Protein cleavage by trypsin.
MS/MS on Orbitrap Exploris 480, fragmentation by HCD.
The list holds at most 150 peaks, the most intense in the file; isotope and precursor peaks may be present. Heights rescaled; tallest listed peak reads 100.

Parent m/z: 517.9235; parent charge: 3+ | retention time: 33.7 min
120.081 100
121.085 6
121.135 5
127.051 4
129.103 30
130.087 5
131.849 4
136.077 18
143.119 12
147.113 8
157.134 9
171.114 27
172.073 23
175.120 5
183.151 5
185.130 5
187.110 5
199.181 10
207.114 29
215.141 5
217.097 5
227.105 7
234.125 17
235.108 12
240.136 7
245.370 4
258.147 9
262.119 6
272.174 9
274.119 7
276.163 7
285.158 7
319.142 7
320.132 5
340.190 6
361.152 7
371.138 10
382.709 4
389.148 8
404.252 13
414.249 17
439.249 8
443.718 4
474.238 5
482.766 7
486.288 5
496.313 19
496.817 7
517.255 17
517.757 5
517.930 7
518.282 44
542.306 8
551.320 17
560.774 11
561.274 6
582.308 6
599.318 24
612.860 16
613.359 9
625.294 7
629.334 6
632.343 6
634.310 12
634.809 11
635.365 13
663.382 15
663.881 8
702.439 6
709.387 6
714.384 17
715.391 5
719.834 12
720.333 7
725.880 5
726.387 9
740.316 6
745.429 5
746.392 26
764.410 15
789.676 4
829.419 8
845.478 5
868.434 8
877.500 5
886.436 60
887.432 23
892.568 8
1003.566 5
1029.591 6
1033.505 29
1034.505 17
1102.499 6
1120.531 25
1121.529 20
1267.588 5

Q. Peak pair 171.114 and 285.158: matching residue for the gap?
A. Taking the difference yields 114.044, in agreement with asparagine (N), residue mass 114.043.

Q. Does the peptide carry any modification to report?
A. Modifications to report: none.

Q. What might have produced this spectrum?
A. LGNFSFGDYFKEK
Probability: 99%
Not ruled out: -

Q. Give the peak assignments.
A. [(147.113, "y(1)"), (404.252, "y(3)"), (551.320, "y(4)"), (276.163, "y(4)^2"), (714.384, "y(5)"), (829.419, "y(6)"), (886.436, "y(7)"), (443.718, "y(7)^2"), (1033.505, "y(8)"), (1120.531, "y(9)"), (560.774, "y(9)^2"), (1267.588, "y(10)"), (634.310, "y(10)^2"), (719.834, "y(12)^2"), (171.114, "b(2)"), (285.158, "b(3)"), (129.103, "y(1)-18"), (130.087, "y(1)-17"), (258.147, "y(2)-18"), (868.434, "y(7)-18"), (625.294, "y(10)-18^2"), (143.119, "a(2)"), (172.073, "int. GN"), (207.114, "int. FS-28"), (217.097, "int. FS-18"), (234.125, "int. NF-28"), (235.108, "int. FS"), (262.119, "int. NF"), (319.142, "int. GNF"), (120.081, "imm. F"), (136.077, "imm. Y"), (121.085, "imm. F+i"), (561.274, "y(9)^2+i"), (634.809, "y(10)^2+i"), (715.391, "y(5)+i"), (720.333, "y(12)^2+i"), (887.432, "y(7)+i"), (1034.505, "y(8)+i"), (1121.529, "y(9)+i")]